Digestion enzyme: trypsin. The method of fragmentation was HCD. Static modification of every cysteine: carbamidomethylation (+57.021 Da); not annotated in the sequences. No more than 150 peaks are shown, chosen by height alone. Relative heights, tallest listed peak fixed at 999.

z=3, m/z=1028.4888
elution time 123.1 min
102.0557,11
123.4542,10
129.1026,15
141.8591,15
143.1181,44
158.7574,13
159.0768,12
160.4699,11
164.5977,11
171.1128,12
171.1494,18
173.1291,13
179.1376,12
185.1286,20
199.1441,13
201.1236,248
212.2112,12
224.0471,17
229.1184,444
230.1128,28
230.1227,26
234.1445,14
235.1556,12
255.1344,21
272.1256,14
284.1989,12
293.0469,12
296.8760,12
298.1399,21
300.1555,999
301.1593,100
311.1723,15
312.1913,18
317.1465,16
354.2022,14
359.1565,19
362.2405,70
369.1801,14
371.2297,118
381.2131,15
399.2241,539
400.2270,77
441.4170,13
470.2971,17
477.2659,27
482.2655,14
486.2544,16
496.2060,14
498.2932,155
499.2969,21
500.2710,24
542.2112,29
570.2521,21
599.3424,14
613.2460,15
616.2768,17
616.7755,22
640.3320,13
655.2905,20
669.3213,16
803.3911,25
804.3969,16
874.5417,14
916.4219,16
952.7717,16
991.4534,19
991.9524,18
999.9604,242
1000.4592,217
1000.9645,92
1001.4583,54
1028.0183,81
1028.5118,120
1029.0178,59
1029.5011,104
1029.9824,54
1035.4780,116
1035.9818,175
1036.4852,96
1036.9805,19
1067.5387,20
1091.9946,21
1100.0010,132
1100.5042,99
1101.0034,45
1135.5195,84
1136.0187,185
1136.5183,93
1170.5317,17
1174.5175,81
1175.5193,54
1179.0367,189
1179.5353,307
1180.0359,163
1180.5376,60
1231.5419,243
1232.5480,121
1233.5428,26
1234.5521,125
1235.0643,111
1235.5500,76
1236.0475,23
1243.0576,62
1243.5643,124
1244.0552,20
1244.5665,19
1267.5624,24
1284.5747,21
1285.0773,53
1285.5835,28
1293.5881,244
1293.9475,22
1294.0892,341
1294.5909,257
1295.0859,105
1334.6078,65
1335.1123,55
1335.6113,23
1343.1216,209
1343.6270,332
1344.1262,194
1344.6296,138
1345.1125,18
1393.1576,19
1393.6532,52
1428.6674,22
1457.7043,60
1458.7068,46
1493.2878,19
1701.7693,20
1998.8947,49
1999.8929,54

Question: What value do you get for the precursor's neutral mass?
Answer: The calculation (m/z − 1.00728) × 3 returns 3082.445 Da.

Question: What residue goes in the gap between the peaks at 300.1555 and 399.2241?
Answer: Taking the difference yields 99.0686, in agreement with valine (V), residue mass 99.0684.

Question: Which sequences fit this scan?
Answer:
- DLAVVTQSAEAPAEEDLLGPNCYYDKSK, probability 99%

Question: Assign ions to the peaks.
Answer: y_2 234.1445, y_3 362.2405, y_4 477.2659, y_5 640.3320, y_6 803.3911, y_9 1174.5175, y_10 1231.5419, y_10++ 616.2768, y_12 1457.7043, y_14 1701.7693, y_17 1998.8947, y_17++ 999.9604, y_18++ 1035.4780, y_19++ 1100.0010, y_20++ 1135.5195, y_21++ 1179.0367, y_22++ 1243.0576, y_23++ 1293.5881, y_24++ 1343.1216, b_2 229.1184, b_3 300.1555, b_4 399.2241, b_5 498.2932, b_6 599.3424, y_1-H2O 129.1026, y_17-NH3++ 991.4534, y_21-NH3++ 1170.5317, y_22-NH3++ 1234.5521, y_23-H2O++ 1284.5747, y_23-NH3++ 1285.0773, y_24-NH3++ 1334.6078, b_4-H2O 381.2131, b_11-H2O 1067.5387, a_2 201.1236, a_4 371.2297, a_5 470.2971, internal AV-CO 143.1181, internal SA 159.0768, internal AV 171.1128, internal VV-CO 171.1494, internal LA 185.1286, internal VV 199.1441, internal TQ 230.1128, internal AEA 272.1256, internal LAV 284.1989, internal EAP 298.1399, internal TQS 317.1465, internal SAEA 359.1565, internal AEAP 369.1801, internal PAEED 542.2112, internal YYDK 570.2521, internal PAEEDL 655.2905, E immonium 102.0557, b_2 isotope 230.1227, b_3 isotope 301.1593, b_4 isotope 400.2270, b_5 isotope 499.2969, y_10++ isotope 616.7755, y_6 isotope 804.3969, y_17-NH3++ isotope 991.9524, y_17++ isotope 1000.4592, y_17++ 2nd isotope 1000.9645, y_17++ 3rd isotope 1001.4583, y_18++ isotope 1035.9818, y_18++ 2nd isotope 1036.4852, y_18++ 3rd isotope 1036.9805, y_19++ isotope 1100.5042, y_19++ 2nd isotope 1101.0034, y_20++ isotope 1136.0187, y_20++ 2nd isotope 1136.5183, y_9 isotope 1175.5193, y_21++ isotope 1179.5353, y_21++ 2nd isotope 1180.0359, y_21++ 3rd isotope 1180.5376, y_10 isotope 1232.5480, y_10 2nd isotope 1233.5428, y_22-NH3++ isotope 1235.0643, y_22++ isotope 1243.5643, y_22++ 2nd isotope 1244.0552, y_22++ 3rd isotope 1244.5665, y_23-NH3++ isotope 1285.5835, y_23++ isotope 1294.0892, y_23++ 2nd isotope 1294.5909, y_23++ 3rd isotope 1295.0859, y_24-NH3++ isotope 1335.1123, y_24-NH3++ 2nd isotope 1335.6113, y_24++ isotope 1343.6270, y_24++ 2nd isotope 1344.1262, y_24++ 3rd isotope 1344.6296, y_12 isotope 1458.7068, y_17 isotope 1999.8929

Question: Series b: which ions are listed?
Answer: b2, b3, b4, b5 and b6.